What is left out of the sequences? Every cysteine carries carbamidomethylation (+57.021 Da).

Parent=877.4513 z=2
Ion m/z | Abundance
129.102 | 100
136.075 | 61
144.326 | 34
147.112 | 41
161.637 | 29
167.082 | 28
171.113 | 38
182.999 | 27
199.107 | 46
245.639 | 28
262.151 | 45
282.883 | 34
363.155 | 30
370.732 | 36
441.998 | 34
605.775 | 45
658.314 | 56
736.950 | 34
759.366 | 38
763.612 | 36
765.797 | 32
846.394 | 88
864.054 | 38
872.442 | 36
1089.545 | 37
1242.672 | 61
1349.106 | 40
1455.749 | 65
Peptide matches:
- TPTPDGILLSTPSPDSR | 90%
Modifications: none; Chemical formula: C75H124N20O28; Calculated monoisotopic mass: 1752.8894 Da; Precursor error: -0.8 ppm; Explained intensity: 31%; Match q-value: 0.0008; From protein: Mucin-5AC-like (LOC115574765, A0A671YMJ9); Organism: Sparus aurata; Precursor neutral mass: 1752.888 Da; Residues whose order the peaks leave open: T1-P2, T3-D5, G6-L9, P12-D15, S16-R17
Peak assignments: 262.15 y2, 658.31 y6, 759.37 y7, 846.39 y8, 1242.67 y12, 199.11 b2, 171.11 a2

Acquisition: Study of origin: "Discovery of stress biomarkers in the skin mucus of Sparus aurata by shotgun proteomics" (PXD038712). The sample derives from Sparus aurata. Conditions of this sample: material: skin mucus; treatment: hypoxia. Protease used: trypsin. Data were collected on Q Exactive.